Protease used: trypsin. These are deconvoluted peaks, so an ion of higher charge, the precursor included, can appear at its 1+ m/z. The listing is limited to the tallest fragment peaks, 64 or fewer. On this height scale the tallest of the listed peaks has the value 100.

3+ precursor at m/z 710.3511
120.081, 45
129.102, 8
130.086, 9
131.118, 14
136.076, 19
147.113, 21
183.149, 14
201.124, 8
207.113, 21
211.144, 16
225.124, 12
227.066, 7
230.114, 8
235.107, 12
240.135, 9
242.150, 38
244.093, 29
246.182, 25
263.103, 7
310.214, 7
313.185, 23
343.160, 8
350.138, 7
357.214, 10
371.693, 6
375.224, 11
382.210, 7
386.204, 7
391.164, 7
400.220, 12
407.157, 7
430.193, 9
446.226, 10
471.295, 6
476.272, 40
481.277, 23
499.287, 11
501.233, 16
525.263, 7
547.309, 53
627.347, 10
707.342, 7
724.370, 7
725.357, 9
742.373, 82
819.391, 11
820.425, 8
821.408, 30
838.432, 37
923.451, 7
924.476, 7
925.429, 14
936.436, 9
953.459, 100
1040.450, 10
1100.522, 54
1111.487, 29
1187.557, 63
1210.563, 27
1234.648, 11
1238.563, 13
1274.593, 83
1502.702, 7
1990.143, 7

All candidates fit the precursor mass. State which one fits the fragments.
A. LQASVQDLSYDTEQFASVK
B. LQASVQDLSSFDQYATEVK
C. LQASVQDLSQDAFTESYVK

Selected: B, LQASVQDLSSFDQYATEVK. The b and y ions that match come to 11 for A, 17 for B and 11 for C.

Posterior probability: 0.99
Assigned peaks: 147.113 (y1) | 246.182 (y2) | 375.224 (y3) | 476.272 (y4) | 547.309 (y5) | 838.432 (y7) | 953.459 (y8) | 1100.522 (y9) | 1187.557 (y10) | 1274.593 (y11) | 1502.702 (y13) | 242.150 (b2) | 313.185 (b3) | 400.220 (b4) | 499.287 (b5) | 627.347 (b6) | 742.373 (b7) | 129.102 (y1-H2O) | 130.086 (y1-NH3) | 357.214 (y3-H2O) | 820.425 (y7-H2O) | 821.408 (y7-NH3) | 936.436 (y8-NH3) | 225.124 (b2-NH3) | 382.210 (b4-H2O) | 481.277 (b5-H2O) | 924.476 (b9-H2O) | 471.295 (a5) | 201.124 (internal LS) | 207.113 (internal SF-CO) | 235.107 (internal SF) | 244.093 (internal QD) | 263.103 (internal FD) | 343.160 (internal VQD) | 386.204 (internal QASV) | 391.164 (internal FDQ) | 407.157 (internal DQY) | 430.193 (internal SVQD) | 120.081 (immonium F) | 136.076 (immonium Y)